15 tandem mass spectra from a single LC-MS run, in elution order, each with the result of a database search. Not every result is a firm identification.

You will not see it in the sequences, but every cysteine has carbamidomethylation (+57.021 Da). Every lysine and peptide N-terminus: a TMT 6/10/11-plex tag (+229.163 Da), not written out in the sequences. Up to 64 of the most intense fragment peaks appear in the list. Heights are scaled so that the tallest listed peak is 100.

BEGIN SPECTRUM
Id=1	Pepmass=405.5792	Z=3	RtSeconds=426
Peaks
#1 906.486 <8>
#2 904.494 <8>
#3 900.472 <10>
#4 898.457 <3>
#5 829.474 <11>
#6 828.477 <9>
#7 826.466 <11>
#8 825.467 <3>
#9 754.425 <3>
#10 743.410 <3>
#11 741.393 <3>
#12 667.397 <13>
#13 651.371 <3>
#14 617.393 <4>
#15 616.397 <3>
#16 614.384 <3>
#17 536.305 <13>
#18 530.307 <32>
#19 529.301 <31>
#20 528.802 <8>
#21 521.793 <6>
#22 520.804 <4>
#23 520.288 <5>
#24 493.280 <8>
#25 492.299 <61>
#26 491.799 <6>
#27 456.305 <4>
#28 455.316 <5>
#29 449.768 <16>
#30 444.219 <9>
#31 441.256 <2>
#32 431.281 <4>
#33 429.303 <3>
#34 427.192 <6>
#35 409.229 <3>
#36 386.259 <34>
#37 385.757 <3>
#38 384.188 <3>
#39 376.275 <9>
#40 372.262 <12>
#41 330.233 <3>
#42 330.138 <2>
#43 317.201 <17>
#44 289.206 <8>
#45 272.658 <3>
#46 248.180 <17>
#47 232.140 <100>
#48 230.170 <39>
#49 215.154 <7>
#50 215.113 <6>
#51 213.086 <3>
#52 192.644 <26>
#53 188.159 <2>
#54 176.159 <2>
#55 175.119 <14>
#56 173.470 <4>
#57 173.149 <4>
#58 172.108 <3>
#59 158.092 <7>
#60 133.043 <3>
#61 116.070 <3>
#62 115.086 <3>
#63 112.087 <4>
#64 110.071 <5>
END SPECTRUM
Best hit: SPKPDGR [45%] / something else [55%]
Peak labels: {"112.09": "R-NH3 immonium", "158.09": "y1-NH3", "175.12": "y1", "213.09": "int(PD)", "215.11": "y2-NH3", "230.17": "whole tag", "232.14": "y2", "289.21": "a1", "317.20": "b1", "330.14": "y3-NH3", "386.26": "b3^2", "427.19": "y4-NH3", "441.26": "y6-NH3^2", "444.22": "y4", "449.77": "y6^2", "455.32": "int(PK)", "492.30": "b5^2", "520.80": "b6^2", "667.40": "int(PKPD)"}

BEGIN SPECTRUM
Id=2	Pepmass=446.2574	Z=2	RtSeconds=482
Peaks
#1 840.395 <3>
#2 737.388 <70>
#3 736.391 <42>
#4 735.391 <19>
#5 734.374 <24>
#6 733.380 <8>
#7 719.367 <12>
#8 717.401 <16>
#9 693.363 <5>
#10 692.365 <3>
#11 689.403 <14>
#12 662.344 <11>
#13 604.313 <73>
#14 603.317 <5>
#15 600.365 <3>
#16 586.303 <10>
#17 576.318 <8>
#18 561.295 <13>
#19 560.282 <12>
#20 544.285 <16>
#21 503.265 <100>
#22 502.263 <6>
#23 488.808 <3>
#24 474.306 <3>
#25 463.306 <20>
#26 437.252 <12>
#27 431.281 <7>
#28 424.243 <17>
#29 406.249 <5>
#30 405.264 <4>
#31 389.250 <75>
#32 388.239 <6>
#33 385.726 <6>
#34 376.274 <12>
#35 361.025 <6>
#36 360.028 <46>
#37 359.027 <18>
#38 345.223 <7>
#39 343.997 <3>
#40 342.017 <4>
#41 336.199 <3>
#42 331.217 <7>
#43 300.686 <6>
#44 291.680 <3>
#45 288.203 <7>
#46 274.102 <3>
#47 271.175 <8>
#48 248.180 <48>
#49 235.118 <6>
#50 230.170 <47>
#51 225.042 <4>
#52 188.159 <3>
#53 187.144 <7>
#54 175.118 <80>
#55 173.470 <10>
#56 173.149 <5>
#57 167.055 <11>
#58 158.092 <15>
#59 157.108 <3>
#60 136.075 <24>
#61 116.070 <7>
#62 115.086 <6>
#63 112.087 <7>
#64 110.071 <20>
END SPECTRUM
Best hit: no reliable match

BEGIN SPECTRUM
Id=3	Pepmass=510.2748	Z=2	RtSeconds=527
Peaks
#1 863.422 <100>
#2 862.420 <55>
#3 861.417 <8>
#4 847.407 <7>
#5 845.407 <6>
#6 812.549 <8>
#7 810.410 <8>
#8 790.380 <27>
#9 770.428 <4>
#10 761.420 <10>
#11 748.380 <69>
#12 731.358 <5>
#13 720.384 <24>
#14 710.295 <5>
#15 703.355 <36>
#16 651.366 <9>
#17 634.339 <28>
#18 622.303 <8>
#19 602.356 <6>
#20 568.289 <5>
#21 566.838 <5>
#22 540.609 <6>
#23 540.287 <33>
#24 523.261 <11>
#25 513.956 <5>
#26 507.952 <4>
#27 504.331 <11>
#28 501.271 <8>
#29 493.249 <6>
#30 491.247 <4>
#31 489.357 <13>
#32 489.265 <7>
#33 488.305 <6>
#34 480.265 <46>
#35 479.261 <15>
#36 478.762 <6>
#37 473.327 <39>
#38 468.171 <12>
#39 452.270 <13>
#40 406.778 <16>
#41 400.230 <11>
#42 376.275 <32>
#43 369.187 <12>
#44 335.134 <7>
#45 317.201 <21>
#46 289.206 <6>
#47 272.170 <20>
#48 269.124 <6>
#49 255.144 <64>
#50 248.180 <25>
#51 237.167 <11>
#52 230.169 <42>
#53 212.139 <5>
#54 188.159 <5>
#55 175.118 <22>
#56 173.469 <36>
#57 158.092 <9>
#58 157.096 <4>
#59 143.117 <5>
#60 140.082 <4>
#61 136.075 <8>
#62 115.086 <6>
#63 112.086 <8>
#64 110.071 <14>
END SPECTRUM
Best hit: no confident match

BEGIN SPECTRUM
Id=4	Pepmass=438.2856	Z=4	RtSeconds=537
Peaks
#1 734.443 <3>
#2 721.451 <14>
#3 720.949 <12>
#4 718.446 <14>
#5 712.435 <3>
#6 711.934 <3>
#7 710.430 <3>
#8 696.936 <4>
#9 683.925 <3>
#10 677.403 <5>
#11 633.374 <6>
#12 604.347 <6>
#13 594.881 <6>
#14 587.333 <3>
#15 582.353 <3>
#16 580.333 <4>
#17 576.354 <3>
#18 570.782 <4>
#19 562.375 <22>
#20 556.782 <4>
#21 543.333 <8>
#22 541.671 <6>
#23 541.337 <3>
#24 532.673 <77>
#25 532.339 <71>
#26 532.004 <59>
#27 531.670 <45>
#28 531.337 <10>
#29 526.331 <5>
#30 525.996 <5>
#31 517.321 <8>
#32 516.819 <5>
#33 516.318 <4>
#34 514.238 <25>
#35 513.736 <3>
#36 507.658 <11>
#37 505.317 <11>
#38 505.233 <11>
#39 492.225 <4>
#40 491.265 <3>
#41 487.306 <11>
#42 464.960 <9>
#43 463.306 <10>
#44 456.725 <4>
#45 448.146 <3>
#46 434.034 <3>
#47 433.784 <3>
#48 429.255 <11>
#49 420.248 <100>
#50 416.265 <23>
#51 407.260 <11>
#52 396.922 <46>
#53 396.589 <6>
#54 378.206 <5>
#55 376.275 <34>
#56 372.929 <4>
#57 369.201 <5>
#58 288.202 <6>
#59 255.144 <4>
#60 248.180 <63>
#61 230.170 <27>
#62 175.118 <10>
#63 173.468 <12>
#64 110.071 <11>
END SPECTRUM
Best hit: KKEDVSK [85%] / something else [15%]
Modifications: only the fixed ones | Calculated mass: 1749.1172 Da | Bonds covered: 5 of 6 | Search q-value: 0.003 | Species: Chaetomium thermophilum
Peak labels: {"230.17": "whole tag", "376.28": "y1", "396.92": "b4^3", "433.78": "precursor-H2O^4", "434.03": "precursor-NH3^4", "463.31": "y2", "562.38": "y3", "582.35": "y6^2", "594.88": "b4^2", "677.40": "y4"}

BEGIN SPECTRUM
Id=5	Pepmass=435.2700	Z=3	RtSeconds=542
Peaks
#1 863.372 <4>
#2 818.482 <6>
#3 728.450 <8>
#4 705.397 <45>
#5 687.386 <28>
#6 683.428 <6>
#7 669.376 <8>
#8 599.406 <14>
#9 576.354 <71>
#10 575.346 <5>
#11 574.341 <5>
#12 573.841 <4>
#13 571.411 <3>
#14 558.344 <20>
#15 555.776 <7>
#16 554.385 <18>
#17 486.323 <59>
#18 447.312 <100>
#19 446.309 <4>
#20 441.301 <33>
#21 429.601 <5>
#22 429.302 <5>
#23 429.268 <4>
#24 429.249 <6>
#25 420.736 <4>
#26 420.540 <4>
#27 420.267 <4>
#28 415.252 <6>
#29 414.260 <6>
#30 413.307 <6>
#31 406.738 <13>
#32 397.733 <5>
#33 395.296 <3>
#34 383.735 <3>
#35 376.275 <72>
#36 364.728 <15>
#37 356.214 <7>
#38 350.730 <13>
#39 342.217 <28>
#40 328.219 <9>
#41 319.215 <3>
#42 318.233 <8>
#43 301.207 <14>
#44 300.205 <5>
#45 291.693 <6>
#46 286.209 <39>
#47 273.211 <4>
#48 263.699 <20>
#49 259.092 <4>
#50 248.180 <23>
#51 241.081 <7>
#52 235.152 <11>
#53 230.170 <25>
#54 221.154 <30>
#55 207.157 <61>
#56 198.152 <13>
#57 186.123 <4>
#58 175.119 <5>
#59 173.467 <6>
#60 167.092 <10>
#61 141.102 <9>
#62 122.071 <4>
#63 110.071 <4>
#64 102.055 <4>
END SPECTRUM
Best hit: LNAVTEAK [35%] / something else [65%]
Peak labels: {"102.06": "E immonium", "230.17": "whole tag", "376.28": "y1", "415.25": "y6-H2O^2", "429.27": "precursor-H2O^3", "429.30": "a2", "429.60": "precursor-NH3^3", "447.31": "y2", "558.34": "y3-H2O", "576.35": "y3", "728.45": "b5"}

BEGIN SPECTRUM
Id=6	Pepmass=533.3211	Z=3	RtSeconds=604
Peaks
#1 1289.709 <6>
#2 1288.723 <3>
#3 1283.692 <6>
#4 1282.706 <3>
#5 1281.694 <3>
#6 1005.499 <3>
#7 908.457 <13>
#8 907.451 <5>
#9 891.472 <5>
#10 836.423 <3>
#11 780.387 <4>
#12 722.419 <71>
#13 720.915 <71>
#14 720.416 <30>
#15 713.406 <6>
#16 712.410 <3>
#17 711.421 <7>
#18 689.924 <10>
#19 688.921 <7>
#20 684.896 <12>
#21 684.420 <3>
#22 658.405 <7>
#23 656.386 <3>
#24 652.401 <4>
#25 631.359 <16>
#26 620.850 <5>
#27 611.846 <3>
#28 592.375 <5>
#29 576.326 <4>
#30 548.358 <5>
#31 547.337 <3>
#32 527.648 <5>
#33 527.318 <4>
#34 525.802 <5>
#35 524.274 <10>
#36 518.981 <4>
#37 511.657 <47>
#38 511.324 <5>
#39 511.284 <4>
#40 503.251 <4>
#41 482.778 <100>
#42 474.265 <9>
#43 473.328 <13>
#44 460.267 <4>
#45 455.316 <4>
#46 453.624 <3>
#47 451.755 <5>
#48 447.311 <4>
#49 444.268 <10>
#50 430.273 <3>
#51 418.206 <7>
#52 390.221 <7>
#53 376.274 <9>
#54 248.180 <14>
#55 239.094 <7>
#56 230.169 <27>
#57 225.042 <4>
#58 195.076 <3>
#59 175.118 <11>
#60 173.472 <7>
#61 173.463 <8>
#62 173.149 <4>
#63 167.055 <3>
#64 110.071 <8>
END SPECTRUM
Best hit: GNKEYTAK [80%] / something else [20%]
Peak labels: {"230.17": "whole tag", "376.27": "y1", "444.27": "b4^2", "447.31": "y2", "525.80": "b5^2", "527.32": "precursor-H2O^3", "527.65": "precursor-NH3^3", "548.36": "y3", "576.33": "b6^2", "611.85": "b7^2", "656.39": "y7^2", "711.42": "y4"}

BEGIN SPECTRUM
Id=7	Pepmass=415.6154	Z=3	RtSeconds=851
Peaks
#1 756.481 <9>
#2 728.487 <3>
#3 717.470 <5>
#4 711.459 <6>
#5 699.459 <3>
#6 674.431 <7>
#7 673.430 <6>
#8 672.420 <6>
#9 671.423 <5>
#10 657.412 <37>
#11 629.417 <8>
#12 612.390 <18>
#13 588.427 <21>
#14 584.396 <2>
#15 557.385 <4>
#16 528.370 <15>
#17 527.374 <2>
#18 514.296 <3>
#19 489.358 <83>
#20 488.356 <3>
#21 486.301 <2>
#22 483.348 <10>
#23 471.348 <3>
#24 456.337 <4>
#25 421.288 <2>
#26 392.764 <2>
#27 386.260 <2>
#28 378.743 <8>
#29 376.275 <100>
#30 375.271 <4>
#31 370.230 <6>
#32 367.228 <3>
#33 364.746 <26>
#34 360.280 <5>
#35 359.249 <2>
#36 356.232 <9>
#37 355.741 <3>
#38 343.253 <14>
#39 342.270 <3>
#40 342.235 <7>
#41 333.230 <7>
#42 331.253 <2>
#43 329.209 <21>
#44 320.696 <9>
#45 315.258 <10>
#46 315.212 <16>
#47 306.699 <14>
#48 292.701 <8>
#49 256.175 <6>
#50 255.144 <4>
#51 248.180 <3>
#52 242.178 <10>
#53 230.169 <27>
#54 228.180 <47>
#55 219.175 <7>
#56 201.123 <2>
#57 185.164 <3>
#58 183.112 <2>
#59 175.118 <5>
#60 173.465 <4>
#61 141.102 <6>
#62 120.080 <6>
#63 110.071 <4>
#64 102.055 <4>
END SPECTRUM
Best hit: LINSVIK [80%] / something else [20%]
Peak labels: {"230.17": "whole tag", "315.26": "a1", "343.25": "b1", "359.25": "y1-NH3", "376.28": "y1", "456.34": "b2", "471.35": "y2-H2O", "489.36": "y2", "588.43": "y3", "629.42": "a4", "657.41": "b4", "728.49": "a5", "756.48": "b5"}

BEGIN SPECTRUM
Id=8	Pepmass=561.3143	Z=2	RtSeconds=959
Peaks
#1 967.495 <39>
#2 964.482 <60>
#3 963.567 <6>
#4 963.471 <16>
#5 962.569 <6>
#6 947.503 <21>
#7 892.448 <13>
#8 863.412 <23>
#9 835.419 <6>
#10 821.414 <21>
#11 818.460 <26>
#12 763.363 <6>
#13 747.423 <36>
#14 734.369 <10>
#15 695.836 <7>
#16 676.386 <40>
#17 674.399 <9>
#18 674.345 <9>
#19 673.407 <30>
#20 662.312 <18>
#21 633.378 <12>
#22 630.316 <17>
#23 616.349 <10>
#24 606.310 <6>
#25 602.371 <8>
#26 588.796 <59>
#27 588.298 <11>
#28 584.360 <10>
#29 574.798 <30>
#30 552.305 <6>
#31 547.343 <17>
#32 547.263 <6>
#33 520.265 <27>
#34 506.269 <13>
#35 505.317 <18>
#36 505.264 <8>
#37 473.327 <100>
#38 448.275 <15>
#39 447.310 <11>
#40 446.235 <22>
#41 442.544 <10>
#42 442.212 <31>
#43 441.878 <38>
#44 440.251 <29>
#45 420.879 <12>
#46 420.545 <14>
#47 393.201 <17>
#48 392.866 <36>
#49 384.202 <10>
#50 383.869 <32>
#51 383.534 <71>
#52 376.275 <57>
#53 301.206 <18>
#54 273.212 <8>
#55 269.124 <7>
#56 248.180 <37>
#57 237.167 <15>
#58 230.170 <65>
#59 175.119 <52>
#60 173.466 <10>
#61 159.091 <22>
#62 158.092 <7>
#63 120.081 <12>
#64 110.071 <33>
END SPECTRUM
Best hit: AFVEAAER [90%]
Modifications: only the fixed ones | Calculated mass: 1120.6080 Da | Bonds covered: 7 of 7 | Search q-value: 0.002 | Species: Chaetomium thermophilum
Peak labels: {"120.08": "F immonium", "158.09": "y1-NH3", "175.12": "y1", "230.17": "whole tag", "273.21": "a1", "301.21": "b1", "446.24": "y4", "448.28": "b2", "547.34": "b3", "552.31": "precursor-H2O^2", "674.35": "y6", "676.39": "b4", "747.42": "b5", "818.46": "b6", "821.41": "y7", "947.50": "b7"}

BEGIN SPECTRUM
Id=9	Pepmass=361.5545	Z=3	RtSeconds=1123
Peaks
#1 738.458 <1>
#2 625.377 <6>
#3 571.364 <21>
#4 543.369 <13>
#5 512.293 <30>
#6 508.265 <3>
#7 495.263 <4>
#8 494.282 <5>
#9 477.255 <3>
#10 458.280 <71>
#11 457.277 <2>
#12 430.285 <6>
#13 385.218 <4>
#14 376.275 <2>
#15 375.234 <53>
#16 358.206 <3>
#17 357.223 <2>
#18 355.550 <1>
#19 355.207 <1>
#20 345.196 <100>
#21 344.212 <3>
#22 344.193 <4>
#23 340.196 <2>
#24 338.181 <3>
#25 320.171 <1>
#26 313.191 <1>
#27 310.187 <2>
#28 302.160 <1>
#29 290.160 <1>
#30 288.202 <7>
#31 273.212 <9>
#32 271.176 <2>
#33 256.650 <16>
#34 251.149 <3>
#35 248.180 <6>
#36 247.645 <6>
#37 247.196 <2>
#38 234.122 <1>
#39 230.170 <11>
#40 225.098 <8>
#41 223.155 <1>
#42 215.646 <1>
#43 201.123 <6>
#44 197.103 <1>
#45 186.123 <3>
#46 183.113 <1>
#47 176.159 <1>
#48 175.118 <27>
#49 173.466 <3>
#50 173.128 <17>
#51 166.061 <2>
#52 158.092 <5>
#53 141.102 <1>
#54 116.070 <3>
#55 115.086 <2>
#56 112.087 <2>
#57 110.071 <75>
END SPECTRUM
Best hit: no confident match

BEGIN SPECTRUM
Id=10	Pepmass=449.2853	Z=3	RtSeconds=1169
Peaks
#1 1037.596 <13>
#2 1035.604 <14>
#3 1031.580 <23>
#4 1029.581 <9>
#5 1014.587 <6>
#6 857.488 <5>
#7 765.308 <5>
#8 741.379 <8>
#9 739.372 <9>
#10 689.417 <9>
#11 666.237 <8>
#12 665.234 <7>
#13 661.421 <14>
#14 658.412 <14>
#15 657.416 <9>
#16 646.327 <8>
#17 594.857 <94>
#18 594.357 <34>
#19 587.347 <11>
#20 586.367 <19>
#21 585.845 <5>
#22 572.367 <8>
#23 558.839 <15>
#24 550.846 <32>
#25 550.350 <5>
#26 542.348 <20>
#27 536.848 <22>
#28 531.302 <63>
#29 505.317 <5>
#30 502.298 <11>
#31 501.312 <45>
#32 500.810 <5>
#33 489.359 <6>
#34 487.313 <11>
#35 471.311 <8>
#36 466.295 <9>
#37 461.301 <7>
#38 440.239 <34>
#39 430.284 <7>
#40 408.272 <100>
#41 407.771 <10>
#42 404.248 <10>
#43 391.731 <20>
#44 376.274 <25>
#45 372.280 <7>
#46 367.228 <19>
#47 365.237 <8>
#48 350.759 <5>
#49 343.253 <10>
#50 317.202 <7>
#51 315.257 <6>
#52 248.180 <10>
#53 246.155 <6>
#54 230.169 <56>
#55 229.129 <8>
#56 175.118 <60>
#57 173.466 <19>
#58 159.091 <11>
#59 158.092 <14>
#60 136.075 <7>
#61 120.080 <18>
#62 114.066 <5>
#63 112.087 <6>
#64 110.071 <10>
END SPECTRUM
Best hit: LKDWVAR [80%] / something else [20%]
Peak labels: {"112.09": "R-NH3 immonium", "158.09": "y1-NH3", "159.09": "W immonium", "175.12": "y1", "229.13": "y2-NH3", "230.17": "whole tag", "246.16": "y2", "315.26": "a1", "343.25": "b1", "350.76": "b2^2", "408.27": "b3^2", "501.31": "b4^2", "502.30": "y6^2", "531.30": "y4", "550.85": "b5^2", "586.37": "b6^2", "646.33": "y5"}

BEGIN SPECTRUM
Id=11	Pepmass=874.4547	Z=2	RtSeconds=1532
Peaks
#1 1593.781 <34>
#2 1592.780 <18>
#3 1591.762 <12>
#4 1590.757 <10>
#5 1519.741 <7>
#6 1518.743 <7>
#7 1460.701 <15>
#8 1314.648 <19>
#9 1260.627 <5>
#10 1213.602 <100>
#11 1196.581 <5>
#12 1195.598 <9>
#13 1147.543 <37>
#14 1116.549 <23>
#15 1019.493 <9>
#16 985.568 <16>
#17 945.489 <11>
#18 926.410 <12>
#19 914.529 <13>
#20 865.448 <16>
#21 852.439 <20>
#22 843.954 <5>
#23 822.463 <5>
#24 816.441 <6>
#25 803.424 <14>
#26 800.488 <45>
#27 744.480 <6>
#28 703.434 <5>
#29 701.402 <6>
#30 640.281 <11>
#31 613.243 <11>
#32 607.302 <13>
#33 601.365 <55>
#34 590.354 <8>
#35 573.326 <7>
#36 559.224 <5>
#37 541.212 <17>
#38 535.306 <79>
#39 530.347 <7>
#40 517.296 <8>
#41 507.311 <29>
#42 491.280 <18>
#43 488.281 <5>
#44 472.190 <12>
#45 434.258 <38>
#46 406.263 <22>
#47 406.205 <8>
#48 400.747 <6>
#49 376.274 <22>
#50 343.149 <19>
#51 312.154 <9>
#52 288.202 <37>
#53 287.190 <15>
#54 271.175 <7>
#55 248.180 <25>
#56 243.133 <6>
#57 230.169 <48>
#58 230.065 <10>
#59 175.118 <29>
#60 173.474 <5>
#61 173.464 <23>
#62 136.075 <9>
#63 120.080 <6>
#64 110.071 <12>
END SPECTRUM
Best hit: no confident match

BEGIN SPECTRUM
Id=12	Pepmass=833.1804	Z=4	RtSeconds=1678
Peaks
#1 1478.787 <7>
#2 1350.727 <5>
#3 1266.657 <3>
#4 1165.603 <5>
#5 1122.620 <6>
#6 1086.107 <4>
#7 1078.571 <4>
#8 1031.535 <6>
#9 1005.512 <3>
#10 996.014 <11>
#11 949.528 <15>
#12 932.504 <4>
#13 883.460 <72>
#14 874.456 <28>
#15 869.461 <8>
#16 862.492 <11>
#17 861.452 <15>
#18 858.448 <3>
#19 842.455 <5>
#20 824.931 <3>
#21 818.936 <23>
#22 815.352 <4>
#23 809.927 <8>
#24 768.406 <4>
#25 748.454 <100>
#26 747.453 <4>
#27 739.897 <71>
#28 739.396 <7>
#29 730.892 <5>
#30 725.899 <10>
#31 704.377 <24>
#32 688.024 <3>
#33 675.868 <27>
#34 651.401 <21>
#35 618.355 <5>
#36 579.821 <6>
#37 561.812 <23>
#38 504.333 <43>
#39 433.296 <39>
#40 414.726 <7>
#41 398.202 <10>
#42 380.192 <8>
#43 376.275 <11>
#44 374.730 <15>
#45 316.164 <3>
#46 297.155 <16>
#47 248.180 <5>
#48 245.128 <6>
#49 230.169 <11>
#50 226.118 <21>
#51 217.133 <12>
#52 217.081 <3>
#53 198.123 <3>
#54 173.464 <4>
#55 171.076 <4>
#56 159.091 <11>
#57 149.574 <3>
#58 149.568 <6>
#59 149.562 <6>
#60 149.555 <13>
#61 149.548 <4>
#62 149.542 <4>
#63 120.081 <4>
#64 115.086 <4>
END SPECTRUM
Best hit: no confident match

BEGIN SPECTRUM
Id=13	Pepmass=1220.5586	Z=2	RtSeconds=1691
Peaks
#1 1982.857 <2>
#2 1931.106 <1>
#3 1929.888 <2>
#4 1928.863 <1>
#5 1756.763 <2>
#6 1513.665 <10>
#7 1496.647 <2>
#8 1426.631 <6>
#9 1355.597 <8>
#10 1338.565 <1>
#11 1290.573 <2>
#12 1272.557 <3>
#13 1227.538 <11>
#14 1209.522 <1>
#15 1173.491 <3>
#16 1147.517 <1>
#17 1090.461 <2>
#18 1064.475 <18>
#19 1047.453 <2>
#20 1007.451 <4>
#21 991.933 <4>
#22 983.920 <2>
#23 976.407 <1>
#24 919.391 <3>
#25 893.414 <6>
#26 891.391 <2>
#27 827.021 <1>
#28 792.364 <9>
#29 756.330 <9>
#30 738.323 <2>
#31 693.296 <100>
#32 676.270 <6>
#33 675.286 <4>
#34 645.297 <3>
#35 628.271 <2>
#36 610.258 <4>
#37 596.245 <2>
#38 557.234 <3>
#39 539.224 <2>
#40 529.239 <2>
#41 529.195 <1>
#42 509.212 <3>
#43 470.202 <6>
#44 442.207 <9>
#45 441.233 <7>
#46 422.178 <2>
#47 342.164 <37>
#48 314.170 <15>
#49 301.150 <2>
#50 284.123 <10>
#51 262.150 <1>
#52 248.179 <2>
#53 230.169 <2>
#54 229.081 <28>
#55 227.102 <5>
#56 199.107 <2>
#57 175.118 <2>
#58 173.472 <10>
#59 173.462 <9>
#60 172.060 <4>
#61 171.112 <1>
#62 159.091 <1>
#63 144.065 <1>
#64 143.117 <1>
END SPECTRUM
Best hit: no peptide assigned

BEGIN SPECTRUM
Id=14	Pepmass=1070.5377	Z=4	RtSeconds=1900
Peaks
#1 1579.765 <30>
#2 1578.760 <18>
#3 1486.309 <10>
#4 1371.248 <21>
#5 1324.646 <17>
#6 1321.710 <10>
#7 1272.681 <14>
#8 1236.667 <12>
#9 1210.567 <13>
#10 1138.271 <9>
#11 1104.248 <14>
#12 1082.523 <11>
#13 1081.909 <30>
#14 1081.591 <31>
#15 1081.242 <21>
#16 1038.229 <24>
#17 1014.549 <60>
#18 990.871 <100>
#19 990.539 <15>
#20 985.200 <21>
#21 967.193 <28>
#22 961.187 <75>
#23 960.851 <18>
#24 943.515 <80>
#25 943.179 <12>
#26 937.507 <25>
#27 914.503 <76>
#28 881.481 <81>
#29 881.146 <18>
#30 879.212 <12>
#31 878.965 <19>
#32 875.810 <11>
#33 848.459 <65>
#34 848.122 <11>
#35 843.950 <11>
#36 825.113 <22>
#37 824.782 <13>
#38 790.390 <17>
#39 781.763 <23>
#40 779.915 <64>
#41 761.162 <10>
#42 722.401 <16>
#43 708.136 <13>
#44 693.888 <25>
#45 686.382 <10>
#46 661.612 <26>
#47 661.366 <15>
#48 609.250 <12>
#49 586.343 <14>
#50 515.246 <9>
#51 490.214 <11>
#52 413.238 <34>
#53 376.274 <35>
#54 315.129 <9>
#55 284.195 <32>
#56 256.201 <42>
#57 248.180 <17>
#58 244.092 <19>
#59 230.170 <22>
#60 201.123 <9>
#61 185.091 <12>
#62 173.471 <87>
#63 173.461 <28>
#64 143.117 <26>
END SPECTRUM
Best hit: no peptide assigned

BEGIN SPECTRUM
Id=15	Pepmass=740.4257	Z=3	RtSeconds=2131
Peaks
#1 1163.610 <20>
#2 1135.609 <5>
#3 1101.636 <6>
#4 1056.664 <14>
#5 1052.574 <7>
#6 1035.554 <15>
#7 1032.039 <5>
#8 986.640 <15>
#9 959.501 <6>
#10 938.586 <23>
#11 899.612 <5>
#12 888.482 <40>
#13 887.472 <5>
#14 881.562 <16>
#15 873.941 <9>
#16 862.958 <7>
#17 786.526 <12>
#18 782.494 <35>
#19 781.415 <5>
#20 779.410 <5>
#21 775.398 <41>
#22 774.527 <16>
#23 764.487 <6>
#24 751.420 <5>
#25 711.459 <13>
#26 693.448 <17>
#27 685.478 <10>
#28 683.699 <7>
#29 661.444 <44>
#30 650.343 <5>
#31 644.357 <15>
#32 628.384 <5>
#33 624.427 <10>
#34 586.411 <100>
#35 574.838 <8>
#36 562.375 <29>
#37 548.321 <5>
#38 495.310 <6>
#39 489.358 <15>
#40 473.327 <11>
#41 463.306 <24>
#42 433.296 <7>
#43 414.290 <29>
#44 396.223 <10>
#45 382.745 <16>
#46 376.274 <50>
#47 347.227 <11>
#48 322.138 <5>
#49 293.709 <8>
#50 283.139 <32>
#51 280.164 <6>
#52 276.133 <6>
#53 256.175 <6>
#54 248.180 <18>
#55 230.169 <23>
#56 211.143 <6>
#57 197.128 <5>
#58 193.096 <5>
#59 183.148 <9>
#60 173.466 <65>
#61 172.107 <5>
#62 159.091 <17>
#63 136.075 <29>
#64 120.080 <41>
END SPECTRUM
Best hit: DLWMIFQPGQIVVSK [99%]
Modifications: only the fixed ones | Calculated mass: 2218.2590 Da | Bonds covered: 10 of 14 | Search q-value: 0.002 | Species: Chaetomium thermophilum
Peak labels: {"120.08": "F immonium", "159.09": "W immonium", "230.17": "whole tag", "283.14": "int(QPG)", "376.27": "y1", "396.22": "int(PGQI)", "463.31": "y2", "562.38": "y3", "644.36": "b3", "661.44": "y4", "774.53": "y5", "775.40": "b4", "888.48": "b5", "1035.55": "b6", "1056.66": "y8", "1135.61": "a7", "1163.61": "b7"}
Likely also present: AIPLSAVGYTGDSNPLWSITVPLK/4 at m/z 740.17, with b2 414.29, y2 489.36, y3 586.41, b4 624.43, y4 685.48, b5 711.46, b6 782.49, y5 786.53, b7 881.56, y6 899.61, b8 938.59, y7 986.64

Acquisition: The biological material was derived from Thermochaetoides thermophila. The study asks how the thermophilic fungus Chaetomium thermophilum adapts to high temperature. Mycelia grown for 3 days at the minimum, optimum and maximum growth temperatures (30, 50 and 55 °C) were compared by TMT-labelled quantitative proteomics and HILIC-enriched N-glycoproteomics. Sample details: strain: CGMCC 3.17990; material: mycelium; medium: CCM medium; time: 3 days growth; temperature: 30, 50 and 55 °C mixed in one TMT set; fraction: 10. Enzymatic digestion was performed using trypsin. Spectra were acquired by HCD fragmentation; the instrument was Q Exactive Plus.